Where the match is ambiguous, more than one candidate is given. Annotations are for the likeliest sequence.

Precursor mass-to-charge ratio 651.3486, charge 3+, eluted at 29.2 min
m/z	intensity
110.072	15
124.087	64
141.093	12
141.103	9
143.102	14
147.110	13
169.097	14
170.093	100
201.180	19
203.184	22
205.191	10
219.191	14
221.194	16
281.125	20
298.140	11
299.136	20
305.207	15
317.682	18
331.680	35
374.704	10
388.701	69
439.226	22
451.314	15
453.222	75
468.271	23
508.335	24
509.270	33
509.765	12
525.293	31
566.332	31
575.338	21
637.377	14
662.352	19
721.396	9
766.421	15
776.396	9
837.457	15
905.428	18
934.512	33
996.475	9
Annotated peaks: 453.222 = b5++ | 388.701 = b4++ | 331.680 = b3++ | 934.512 = y6 | 525.293 = b2 | 508.335 = y2 | 468.271 = b1 | 662.352 = b3 | 905.428 = b5 | 110.072 = H immonium | 451.314 = y1 | 766.421 = y4 | 837.457 = y5 | 637.377 = y3 | 169.097 = internal PA | 509.765 = b6++ | 298.140 = internal PAE | 374.704 = y4-H2O++ | 776.396 = b4 | 141.103 = internal PA-CO
Top hit: [iTRAQ8plex]-YGHNELPAEEGK[iTRAQ8plex], 99%
PTMs: an iTRAQ 8-plex tag on the N-terminus and an iTRAQ 8-plex tag on K12
Calculated mass: 1951.0261 Da
Matched intensity: 49%
Cleavages seen: 11 of 11
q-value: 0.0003
Measured neutral mass: 1951.024 Da

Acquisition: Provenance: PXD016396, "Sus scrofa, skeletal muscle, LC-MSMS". The sample derives from Sus scrofa domesticus. The sample: run type: fraction series; strain: Duroc x Landrace x Large White crossbred; material: longissimus dorsi skeletal muscle; multiplexed diets: control (1.31% lysine), lysine deficiency (0.83% lysine), lysine rescue, pooled reference; fraction: 8. Protease used: trypsin. Run on Orbitrap Fusion, fragmented with HCD.